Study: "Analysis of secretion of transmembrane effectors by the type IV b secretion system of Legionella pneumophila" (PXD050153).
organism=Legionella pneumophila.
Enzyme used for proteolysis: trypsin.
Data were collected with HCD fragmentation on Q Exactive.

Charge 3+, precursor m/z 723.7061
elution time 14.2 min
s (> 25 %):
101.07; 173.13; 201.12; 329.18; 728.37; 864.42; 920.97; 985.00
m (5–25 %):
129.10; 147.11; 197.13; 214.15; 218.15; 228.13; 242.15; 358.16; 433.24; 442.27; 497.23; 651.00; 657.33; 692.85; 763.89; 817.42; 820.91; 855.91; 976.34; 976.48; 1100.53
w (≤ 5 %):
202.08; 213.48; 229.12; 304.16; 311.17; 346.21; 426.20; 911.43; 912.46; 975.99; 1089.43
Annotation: 147.11 is y1 +K, 218.15 is y2 +A, 346.21 is y3 +Q, 433.24 is y4 +S, 817.42 is y8, 1100.53 is y11 +PAD, 657.33 is y13++ +GR, 692.85 is y14++ +A, 728.37 is y15++ +A, 763.89 is y16++ +A, 820.91 is y17++ +N, 864.42 is y18++ +S, 920.97 is y19++ +L, 985.00 is y20++ +Q, 201.12 is b2 +TV, 329.18 is b3 +Q, 442.27 is b4 +L, 912.46 is b19++, 976.48 is b20++ +Q, 129.10 is y1-H2O, 855.91 is y18-NH3++, 975.99 is y20-H2O++, 311.17 is b3-H2O, 173.13 is a2, 202.08 is internal SN, 214.15 is internal QL-CO, 228.13 is internal VQ, 242.15 is internal QL, 101.07 is imm. Q
Rank 1: TVQLSNAAAGRPADNGNVSQAK
Confidence in the match: 99%
Modifications: none | Theoretical neutral mass: 2168.0934 Da | Mass error: +1.4 ppm | Cleavages seen: 14 of 21 | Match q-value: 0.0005 | Precursor neutral mass: 2168.096 Da | Residues whose order the peaks leave open: T1-V2, G10-R11, P12-D14, N15-V18